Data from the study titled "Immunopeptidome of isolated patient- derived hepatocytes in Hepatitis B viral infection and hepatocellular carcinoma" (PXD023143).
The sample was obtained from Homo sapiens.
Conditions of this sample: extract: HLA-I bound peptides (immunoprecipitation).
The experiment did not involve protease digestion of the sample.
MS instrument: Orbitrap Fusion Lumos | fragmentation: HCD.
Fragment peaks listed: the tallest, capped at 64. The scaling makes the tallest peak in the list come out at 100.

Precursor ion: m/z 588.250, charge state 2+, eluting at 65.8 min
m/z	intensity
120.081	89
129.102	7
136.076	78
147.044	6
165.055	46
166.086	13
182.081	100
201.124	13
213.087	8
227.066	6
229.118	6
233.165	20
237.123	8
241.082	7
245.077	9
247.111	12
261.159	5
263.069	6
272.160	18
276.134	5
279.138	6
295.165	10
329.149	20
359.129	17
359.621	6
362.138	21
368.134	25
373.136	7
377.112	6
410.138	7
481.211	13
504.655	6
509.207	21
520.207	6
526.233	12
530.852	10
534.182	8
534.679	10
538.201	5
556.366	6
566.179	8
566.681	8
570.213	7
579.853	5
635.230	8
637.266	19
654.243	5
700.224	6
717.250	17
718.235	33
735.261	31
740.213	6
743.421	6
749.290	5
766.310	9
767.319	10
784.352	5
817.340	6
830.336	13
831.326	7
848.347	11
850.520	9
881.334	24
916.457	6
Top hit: VM[Oxidation]DFQEDLY, 99%
Modifications: oxidation on M2
Calculated mass: 1174.4852 Da
Bond coverage: 7 of 8
Species: Homo sapiens
Observed mass: 1174.485 Da
Residues whose order the peaks leave open: V1-M2
Peak identities:
Imm-F: 120.081
Imm-Y: 136.076
y(1): 182.081
internal DL-CO: 201.124
internal ED-H2O: 227.066
internal DL: 229.118
internal ED: 245.077
b(2): 247.111
internal M[Oxidation]D: 263.069
internal FQ: 276.134
y(2): 295.165
b(3): 362.138
internal QED: 373.136
internal M[Oxidation]DF: 410.138
a(4): 481.211
b(4): 509.207
internal DFQE: 520.207
b(5): 637.266
b(6): 766.310
b(7)-CH4SO: 817.340
b(7): 881.334